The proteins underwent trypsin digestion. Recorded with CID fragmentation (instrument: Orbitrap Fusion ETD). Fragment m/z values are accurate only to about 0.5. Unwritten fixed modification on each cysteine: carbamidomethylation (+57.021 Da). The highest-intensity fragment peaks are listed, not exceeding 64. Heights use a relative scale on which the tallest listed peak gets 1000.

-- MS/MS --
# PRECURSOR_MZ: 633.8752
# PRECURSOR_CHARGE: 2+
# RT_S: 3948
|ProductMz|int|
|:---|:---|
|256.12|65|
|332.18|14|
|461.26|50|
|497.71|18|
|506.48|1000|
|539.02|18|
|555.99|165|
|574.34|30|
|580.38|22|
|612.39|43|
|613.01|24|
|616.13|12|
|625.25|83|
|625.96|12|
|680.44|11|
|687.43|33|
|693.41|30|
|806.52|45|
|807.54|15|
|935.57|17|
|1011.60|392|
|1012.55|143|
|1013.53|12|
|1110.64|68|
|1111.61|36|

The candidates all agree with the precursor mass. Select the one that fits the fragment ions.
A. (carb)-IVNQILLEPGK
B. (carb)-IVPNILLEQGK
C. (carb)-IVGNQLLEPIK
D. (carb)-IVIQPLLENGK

The peptide is (carb)-IVPNILLEQGK (B).

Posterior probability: 0.85
Fragment matches: 332.18 -> y3, 461.26 -> y4, 574.34 -> y5, 687.43 -> y6, 1011.60 -> y9, 506.48 -> y9(2+), 1110.64 -> y10, 555.99 -> y10(2+), 256.12 -> b2, 580.38 -> b5, 693.41 -> b6, 806.52 -> b7, 935.57 -> b8, 807.54 -> b7 iso1, 1012.55 -> y9 iso1, 1111.61 -> y10 iso1